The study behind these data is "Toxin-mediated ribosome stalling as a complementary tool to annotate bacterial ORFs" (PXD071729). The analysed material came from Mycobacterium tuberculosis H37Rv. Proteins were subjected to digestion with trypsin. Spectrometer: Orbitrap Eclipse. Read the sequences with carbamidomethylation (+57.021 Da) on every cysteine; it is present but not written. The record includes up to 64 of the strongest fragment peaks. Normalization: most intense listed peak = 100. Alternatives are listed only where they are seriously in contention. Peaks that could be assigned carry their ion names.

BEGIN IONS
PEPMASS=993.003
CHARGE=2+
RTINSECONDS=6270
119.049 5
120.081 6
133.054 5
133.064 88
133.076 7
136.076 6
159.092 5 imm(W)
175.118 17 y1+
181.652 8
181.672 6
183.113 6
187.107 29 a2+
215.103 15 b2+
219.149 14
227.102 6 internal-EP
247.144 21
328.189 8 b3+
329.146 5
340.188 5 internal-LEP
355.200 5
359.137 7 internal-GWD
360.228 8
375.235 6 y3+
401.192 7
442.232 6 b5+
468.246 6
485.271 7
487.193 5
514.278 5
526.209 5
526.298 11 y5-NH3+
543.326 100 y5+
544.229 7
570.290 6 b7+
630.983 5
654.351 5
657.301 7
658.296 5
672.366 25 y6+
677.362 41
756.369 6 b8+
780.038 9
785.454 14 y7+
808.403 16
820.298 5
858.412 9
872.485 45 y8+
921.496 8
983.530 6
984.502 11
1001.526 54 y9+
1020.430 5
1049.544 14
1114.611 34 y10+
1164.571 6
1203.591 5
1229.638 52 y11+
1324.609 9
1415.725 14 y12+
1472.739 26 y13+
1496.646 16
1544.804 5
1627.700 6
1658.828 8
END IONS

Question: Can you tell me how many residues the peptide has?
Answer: Peptide length = 19 residues.

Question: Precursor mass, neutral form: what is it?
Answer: Using (m/z − 1.00728) × 2, the mass is 1983.991 Da.

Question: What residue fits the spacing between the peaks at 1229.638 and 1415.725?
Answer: The step is 186.087; tryptophan (W) has residue mass 186.079 and matches it.

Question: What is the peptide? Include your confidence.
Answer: DVLGGAGWDIESLEPATVR
Conf.: secure, 99%
Another precursor seems to contribute: VFIMGDCDQLMPEYLR (2+, m/z 993.96): b2+ 247.144, b3+ 360.228, y5+ 677.362, y6+ 808.403, y8+ 1049.544, y9+ 1164.571, y10+ 1324.609, y12+ 1496.646, y13+ 1627.700